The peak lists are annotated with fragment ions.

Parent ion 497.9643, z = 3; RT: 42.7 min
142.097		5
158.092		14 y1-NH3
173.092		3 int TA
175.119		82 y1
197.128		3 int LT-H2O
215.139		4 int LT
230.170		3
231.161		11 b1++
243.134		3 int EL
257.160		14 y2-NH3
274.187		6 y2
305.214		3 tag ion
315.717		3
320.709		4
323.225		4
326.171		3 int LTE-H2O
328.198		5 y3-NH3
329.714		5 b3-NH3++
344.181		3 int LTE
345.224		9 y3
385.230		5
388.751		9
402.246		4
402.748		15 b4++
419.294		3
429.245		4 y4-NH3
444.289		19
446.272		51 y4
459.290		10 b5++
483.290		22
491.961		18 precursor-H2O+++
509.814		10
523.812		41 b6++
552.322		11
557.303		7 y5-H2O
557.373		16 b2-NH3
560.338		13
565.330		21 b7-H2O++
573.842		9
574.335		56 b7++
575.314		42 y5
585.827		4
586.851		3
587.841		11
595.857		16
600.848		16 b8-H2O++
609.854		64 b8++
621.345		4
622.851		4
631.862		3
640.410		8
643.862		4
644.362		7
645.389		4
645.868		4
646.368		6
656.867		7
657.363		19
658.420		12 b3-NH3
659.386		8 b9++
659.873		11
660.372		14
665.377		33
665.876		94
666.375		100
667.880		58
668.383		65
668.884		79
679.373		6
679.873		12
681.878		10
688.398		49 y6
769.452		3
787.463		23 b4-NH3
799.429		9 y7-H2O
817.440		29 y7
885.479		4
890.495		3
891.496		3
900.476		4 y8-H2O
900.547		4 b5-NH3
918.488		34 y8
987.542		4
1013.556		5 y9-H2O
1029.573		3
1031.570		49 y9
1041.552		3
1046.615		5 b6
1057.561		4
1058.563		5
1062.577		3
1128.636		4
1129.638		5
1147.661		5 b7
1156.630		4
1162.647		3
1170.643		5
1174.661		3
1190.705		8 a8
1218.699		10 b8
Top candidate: [+304.2071]-RLTELETAVR (99%)
Mods: a TMTpro tag on the N-terminus | Chemical formula: C58[13C]7H115N17[15N]2O20 | Calculated monoisotopic mass: 1490.8741 Da | Matched intensity: 51% | Bonds covered: 9 of 9 | From protein: Dynactin subunit 2 (DCTN2, Q13561) | Protein positions: 230-239 | Residues the ladder does not order: none

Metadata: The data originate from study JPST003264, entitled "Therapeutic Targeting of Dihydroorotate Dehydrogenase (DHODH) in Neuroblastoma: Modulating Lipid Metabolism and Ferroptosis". The sample was sourced from Homo sapiens. Proteins were subjected to digestion with trypsin. Setup: Orbitrap Fusion Lumos, HCD.